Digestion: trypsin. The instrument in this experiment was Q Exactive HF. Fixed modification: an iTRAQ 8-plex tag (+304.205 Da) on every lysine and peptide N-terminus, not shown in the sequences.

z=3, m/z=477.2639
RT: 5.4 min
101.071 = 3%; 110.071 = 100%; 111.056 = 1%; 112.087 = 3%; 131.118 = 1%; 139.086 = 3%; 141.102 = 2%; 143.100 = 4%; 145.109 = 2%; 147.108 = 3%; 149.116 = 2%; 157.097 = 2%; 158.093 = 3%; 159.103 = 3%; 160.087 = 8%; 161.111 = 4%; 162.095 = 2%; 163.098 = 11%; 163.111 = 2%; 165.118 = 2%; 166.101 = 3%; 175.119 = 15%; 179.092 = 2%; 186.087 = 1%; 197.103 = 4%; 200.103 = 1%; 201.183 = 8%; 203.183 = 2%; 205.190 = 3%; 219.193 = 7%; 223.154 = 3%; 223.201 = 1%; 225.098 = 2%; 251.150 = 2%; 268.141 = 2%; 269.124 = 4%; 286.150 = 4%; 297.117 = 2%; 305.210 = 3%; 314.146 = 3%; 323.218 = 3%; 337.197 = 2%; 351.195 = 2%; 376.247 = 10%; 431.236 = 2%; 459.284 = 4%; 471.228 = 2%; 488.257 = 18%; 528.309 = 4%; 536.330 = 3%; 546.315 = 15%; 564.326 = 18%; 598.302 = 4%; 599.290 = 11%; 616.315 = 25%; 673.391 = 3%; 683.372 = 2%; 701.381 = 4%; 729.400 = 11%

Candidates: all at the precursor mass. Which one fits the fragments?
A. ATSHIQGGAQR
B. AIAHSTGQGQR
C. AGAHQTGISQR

The peptide is ATSHIQGGAQR (A). Compare the matched b and y ions: 9 for A, 4 for B and 2 for C.

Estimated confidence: 0.99
Interpreted peaks: 101.071 immonium Q, 110.071 immonium H, 112.087 immonium R-NH3, 158.093 y1-NH3, 175.119 y1, 186.087 int QG, 197.103 int SH-CO, 200.103 int AQ, 223.154 int HI-CO, 225.098 int SH, 251.150 int HI, 286.150 y2-NH3, 305.210 intact tag, 314.146 int QGGA, 351.195 b4++, 376.247 b1, 431.236 y4, 459.284 b2-H2O, 471.228 y5-NH3, 488.257 y5, 536.330 a3, 546.315 b3-H2O, 564.326 b3, 599.290 y6-NH3, 616.315 y6, 673.391 a4, 683.372 b4-H2O, 701.381 b4, 729.400 y7